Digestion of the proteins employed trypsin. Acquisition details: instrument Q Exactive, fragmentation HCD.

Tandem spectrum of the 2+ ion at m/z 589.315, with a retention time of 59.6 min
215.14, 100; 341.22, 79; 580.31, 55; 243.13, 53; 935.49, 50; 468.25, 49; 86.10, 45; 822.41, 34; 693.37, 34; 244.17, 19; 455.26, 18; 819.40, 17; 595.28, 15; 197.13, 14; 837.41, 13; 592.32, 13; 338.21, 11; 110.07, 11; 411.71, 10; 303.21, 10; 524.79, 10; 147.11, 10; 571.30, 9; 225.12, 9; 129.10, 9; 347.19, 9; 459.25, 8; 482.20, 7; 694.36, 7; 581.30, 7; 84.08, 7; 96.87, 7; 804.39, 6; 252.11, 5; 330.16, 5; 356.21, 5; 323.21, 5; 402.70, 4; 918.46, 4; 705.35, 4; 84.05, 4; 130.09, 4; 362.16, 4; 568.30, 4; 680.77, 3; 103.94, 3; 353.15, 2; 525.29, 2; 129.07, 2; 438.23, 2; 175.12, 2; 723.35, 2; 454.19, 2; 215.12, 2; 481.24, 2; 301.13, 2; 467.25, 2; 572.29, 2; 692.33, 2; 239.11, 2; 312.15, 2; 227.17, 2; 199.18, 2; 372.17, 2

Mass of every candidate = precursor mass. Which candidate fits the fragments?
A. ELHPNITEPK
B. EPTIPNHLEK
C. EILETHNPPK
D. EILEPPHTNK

Chosen: C (EILETHNPPK). Matching the b and y ions to the spectrum gives 6 for A, 2 for B, 15 for C and 11 for D.

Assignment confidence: 0.99
Peak identities: 84.05: immonium E-H2O; 84.08: immonium K-NH3; 86.10: immonium L/I; 110.07: immonium H; 129.10: y1-H2O; 130.09: y1-NH3; 147.11: y1; 199.18: int. IL-CO; 215.14: a2; 225.12: b2-H2O; 227.17: int. IL; 239.11: int. TH; 243.13: b2; 244.17: y2; 252.11: int. HN; 323.21: y3-H2O; 338.21: b3-H2O; 341.22: y3; 347.19: y6 2+; 353.15: int. THN; 356.21: b3; 402.70: y7-H2O 2+; 411.71: y7 2+; 455.26: y4; 459.25: y8-H2O 2+; 467.25: b4-H2O; 468.25: y8 2+; 482.20: int. ETHN; 524.79: y9 2+; 568.30: b5-H2O; 580.31: prec-H2O 2+; 592.32: y5; 693.37: y6; 705.35: b6-H2O; 819.40: b7-H2O; 822.41: y7; 837.41: b7; 935.49: y8